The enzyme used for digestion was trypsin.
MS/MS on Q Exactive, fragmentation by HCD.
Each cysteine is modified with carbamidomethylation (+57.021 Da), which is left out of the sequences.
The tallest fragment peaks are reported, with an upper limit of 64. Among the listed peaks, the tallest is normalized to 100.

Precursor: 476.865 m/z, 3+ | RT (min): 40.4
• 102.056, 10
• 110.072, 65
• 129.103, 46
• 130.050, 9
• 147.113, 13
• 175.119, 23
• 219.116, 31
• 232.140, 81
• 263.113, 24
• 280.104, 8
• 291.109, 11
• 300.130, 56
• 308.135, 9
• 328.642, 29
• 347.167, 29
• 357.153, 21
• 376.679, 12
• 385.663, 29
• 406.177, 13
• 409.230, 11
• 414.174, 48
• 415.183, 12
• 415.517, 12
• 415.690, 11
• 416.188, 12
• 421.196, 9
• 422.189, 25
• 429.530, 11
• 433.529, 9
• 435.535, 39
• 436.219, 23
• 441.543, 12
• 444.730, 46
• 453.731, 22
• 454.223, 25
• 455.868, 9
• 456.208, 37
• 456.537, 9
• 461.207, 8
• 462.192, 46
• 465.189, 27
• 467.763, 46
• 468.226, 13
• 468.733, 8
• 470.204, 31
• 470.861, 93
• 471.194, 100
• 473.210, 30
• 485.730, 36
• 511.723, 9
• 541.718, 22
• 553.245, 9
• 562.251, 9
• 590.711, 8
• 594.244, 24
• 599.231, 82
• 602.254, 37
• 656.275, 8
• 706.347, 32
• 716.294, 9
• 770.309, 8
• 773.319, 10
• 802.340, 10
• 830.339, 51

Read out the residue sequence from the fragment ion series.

Precursor neutral mass is 1427.573 Da (m/z 476.865, charge state 3+).

y fragments, read from the C-terminus, starting with one water and one proton (19.018):
y1 175.119: +156.101 = R
y2 232.140: +57.021 = G
y3 347.167: +115.027 = D
y4 462.192: +115.025 = D
y6 656.275: +194.083 = a gap (could be G + H, in either order)
y? 770.309: +114.034 = perhaps N, or G + G
Between the last y ion and the whole peptide (MH+): 658.27 = residues not identified by this step

b-ion ladder, read starting at the N-terminus, from a single proton (1.007):
b? 416.188: +415.181 = residues not identified by this step
b? 473.210: +57.022 = G
b? 602.254: +129.044 = E
b? 716.294: +114.040 = perhaps N, or G + G
b? 773.319: +57.025 = G
b? 830.339: +57.020 = G

Joining the ladders at b 602.254 and y 770.309: 57.02 = G
Joining the ladders at b 716.294 and y 770.309: 57.02 = G
Joining the ladders at b 830.339 and y 462.192: 137.06 = H

Together the steps give [415.181]GEGGGGHDDGR, with each open stretch written as its mass.

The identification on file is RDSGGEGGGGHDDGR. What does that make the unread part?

415.181 = RDSG (calculated 415.182)
Its calculated mass is 1427.577 Da, and the precursor gives 1427.573.

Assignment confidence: high
Fragment assignments: 102.06 = immonium E; 110.07 = immonium H; 175.12 = y1; 232.14 = y2; 300.13 = y5++; 328.64 = y6++; 347.17 = y3; 357.15 = y7++; 385.66 = y8++; 414.17 = y9++; 416.19 = b4; 462.19 = y4; 470.86 = precursor-H2O+++; 471.19 = precursor-NH3+++; 473.21 = b5; 541.72 = b12++; 590.71 = b13-NH3++; 599.23 = b13++; 602.25 = b6; 656.28 = y6; 716.29 = b8; 770.31 = y8; 773.32 = b9; 802.34 = a10; 830.34 = b10